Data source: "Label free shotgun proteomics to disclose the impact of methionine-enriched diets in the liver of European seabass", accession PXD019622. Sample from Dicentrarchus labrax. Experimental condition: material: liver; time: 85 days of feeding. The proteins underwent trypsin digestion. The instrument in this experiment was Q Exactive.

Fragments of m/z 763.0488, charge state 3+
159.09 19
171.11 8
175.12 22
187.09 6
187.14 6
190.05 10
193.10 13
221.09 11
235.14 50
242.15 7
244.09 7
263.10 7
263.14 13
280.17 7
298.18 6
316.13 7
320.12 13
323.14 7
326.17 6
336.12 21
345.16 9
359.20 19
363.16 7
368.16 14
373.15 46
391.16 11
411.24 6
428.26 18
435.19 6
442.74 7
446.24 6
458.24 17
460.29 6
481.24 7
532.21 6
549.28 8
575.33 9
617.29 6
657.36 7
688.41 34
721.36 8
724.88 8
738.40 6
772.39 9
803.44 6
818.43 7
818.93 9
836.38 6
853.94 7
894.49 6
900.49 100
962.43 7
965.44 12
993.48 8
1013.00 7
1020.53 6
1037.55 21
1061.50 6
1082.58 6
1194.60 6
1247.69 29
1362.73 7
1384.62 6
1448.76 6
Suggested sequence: VYGDFAWSNPLHPDIFPGVR, 0.99
Modifications: none; Chemical formula: C109H151N27O28; Theoretical neutral mass: 2286.1222 Da; Intensity explained: 57%; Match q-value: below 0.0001; From protein: sphinganine-1-phosphate aldolase (sgpl1, A0A8C4EHV6); Position in protein: 166-185; Protein's organism: Dicentrarchus labrax; Residues the ladder does not order: V1-Y2, G3-D4, F5-W7, S8-N9, P10-L11, P17-V19
Marked peaks:
159.09 immonium W
175.12 y1
193.10 internal-YG-CO
221.09 internal-YG
235.14 a2
263.10 internal-DF
263.14 b2
320.12 internal-GDF
326.17 internal-PDI
336.12 internal-YGD
345.16 internal-AWS
391.16 internal-GDFA
411.24 y4-NH3
428.26 y4
435.19 b4
575.33 y5
688.41 y6
724.88 y13++
803.44 y7
900.49 y8
1013.00 y18++
1020.53 y9-NH3
1037.55 y9
1247.69 y11
1448.76 y13